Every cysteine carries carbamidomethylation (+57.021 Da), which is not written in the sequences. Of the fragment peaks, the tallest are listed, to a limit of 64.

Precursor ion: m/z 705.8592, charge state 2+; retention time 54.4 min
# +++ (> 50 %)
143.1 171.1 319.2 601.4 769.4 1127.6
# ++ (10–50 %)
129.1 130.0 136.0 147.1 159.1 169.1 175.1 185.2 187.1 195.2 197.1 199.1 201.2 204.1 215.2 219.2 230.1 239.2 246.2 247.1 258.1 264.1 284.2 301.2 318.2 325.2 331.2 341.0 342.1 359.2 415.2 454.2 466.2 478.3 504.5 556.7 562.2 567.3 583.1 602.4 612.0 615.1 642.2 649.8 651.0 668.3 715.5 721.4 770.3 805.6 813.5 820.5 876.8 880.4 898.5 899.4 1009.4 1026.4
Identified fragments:
| m/z | ion |
|---|---|
| 129.1 | y1-H2O |
| 143.1 | a2 |
| 147.1 | y1 |
| 171.1 | b2 |
| 204.1 | y2 |
| 284.2 | b3 |
| 301.2 | y3-H2O |
| 319.2 | y3 |
| 466.2 | y4 |
| 567.3 | y5 |
| 642.2 | b6 |
| 668.3 | y6 |
| 715.5 | a7 |
| 769.4 | y7 |
| 770.3 | y7 isotope |
| 880.4 | y8-H2O |
| 898.5 | y8 |
| 899.4 | y8 isotope |
| 1026.4 | y9 |
| 1127.6 | y10 |
Peptide candidates:
#1 GLLTQETTTFDGK (99%)
Molecular formula: C61H99N15O23; Precursor error: +0.0 ppm; Intensity explained: 41%; Bonds covered: 11 of 12; Observed mass: 1409.704 Da; Order not shown by the fragments: G1-L2

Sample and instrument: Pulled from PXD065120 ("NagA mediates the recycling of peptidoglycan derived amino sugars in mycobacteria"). The origin of the sample is Mycolicibacterium smegmatis. Sample details: material: whole cells; medium: Middlebrook 7H9; time: mid-exponential phase (OD600 0.8); genotype: nagA deletion mutant. Digest: trypsin. Acquisition was done on Orbitrap Fusion. Low-resolution MS/MS; allow 0.5 m/z on fragment masses.